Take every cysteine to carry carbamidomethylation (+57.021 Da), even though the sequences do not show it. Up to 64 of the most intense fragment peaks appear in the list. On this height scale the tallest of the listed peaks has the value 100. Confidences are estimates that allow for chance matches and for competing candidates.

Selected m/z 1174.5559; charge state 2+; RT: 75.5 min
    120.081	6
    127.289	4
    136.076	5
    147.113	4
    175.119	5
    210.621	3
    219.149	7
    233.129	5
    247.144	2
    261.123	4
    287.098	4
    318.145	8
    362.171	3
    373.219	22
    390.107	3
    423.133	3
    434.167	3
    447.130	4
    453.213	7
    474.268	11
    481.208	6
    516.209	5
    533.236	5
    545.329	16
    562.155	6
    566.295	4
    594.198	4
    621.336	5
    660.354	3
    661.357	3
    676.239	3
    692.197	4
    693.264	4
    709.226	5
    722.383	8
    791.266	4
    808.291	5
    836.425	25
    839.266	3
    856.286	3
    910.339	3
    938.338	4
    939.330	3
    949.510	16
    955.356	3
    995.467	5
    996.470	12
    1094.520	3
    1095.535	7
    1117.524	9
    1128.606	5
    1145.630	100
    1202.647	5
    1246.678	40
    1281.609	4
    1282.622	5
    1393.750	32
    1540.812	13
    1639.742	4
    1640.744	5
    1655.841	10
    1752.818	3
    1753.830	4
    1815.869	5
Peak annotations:
175.119,y1
373.219,y3
474.268,y4
621.336,y5
722.383,y6
836.425,y7
949.510,y8
1145.630,y10
1246.678,y11
1393.750,y12
1540.812,y13
1655.841,y14
1815.869,y15
247.144,b2
362.171,b3
533.236,b5
693.264,b6
808.291,b7
955.356,b8
1128.606,y10-17
516.209,b5-17
676.239,b6-17
791.266,b7-17
938.338,b8-17
219.149,a2
287.098,DGN internal
390.107,NCD internal
423.133,CDF internal
434.167,FDGN internal
447.130,DGNC internal
120.081,immonium F
Candidate peptides:
1. VFDGNCDFFTPVINTFTPTR (very high)
Mods: only the fixed ones | Calculated monoisotopic mass: 2347.0943 Da | Mass error: +1.2 ppm | Intensity explained: 69% | Bonds covered: 15 of 19 | Protein match: Metalloendopeptidase (LOC116303691, A0A6P8IRY5) | Precursor neutral mass: 2347.097 Da | Order not shown by the fragments: V1-F2, G4-N5, P11-V12, P18-T19

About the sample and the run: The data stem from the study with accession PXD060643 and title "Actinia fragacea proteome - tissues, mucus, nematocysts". Species sampled: Actinia fragacea. Experimental condition: extract: SDT buffer protein extract, trypsin digest. The proteins had been digested by trypsin. Recorded with HCD fragmentation (instrument: Q Exactive HF).